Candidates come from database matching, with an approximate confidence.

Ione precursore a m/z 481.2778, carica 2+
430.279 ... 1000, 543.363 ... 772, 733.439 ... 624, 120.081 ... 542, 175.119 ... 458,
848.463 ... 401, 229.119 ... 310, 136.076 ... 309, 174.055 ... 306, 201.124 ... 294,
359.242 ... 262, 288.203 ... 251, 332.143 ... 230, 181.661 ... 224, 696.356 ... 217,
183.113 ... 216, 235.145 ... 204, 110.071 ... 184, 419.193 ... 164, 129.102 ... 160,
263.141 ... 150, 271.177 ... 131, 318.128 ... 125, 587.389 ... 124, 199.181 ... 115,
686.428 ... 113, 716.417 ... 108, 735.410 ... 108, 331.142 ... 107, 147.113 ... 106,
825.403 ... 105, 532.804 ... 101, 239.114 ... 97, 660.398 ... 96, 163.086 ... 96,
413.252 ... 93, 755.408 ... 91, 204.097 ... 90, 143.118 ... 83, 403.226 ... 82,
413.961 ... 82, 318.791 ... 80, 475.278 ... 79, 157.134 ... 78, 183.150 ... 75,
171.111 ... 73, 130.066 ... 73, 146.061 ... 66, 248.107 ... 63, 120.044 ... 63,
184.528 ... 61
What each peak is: {"175.119": "y1", "288.203": "y2", "359.242": "y3", "430.279": "y4", "543.363": "y5", "733.439": "y6", "848.463": "y7", "229.119": "b2", "419.193": "b3", "271.177": "y2-NH3", "413.252": "y4-NH3", "716.417": "y6-NH3", "201.124": "a2"}
Putative peptide: LDW[+3.9949]LAALR 0.90
Modified residues: oxidation to kynurenine on W3 | Theoretical neutral mass: 960.5393 Da | Precursor mass error: +1.9 ppm | Intensity explained: 48% | From protein: Probable exodeoxyribonuclease III protein XthA (Exonuclease III) (EXO III) (AP endonuclease VI) (xthA, P96273) | Residues: 153-160 | Species: Mycobacterium tuberculosis

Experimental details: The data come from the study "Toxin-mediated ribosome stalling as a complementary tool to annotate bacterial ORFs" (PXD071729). Species sampled: Mycobacterium tuberculosis H37Rv. Proteins were proteolysed with trypsin. Recorded on Orbitrap Eclipse.